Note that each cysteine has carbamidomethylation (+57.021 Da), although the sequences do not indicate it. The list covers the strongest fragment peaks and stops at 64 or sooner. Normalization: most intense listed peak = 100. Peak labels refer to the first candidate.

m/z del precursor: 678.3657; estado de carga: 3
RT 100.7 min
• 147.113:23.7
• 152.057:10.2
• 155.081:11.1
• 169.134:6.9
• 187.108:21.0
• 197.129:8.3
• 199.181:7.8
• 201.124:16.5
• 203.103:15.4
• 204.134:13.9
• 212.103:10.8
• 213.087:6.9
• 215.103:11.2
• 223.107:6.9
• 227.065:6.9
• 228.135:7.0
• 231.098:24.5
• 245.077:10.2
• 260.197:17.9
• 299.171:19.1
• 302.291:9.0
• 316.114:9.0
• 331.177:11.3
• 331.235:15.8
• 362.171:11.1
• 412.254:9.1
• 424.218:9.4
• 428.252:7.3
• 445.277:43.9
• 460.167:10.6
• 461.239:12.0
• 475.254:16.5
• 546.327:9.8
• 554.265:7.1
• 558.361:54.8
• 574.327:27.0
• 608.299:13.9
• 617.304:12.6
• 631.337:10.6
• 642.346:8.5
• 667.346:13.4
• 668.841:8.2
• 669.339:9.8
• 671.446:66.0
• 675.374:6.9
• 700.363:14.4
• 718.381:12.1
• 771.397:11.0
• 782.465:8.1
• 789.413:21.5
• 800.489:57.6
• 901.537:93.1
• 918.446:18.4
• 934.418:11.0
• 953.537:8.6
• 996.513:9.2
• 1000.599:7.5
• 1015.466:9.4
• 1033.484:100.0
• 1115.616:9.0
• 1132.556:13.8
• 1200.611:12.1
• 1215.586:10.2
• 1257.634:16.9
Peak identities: y1 = 147.113; y2 = 260.197; y3 = 331.235; y4 = 445.277; y5 = 558.361; y6 = 671.446; y7 = 800.489; y8 = 901.537; y9 = 1000.599; b2 = 197.129; b4 = 461.239; b5 = 574.327; b6 = 631.337; b7 = 718.381; b8 = 789.413; b9 = 918.446; b10 = 1033.484; b11 = 1132.556; y4-NH3 = 428.252; b7-H2O = 700.363; b8-H2O = 771.397; b10-H2O = 1015.466; b12-H2O = 1215.586; a2 = 169.134; a5 = 546.327; internal DV-CO = 187.108; internal VT = 201.124; internal TE-CO = 203.103; internal TE-H2O = 213.087; internal DV = 215.103; internal ED-H2O = 227.065; internal IN = 228.135; internal TE = 231.098; internal ED = 245.077; internal INA = 299.171; internal AED = 316.114; internal PTY = 362.171; internal LINA = 412.254; internal PTYL = 475.254
Peptide call: VPTYLGSAEDVTELINALK (confidence 0.90); or PVTYLGSAEDVTELINALK (confidence 0.05)
Modifications: none
Share of listed intensity explained: 77%
Bonds covered: 16 of 18
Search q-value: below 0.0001
Order not fixed by the main ion series: V1-P2, T3-Y4

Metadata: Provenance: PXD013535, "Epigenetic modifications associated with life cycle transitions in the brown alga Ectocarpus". Material from Ectocarpus siliculosus was analysed. Sample conditions: strain: Ec32; material: histones from isolated nuclei; extract: acid-extracted histones, SDS-PAGE gel band, protease digest. Proteins were cut into peptides with trypsin. MS2 spectra: HCD, acquired on Q Exactive HF-X.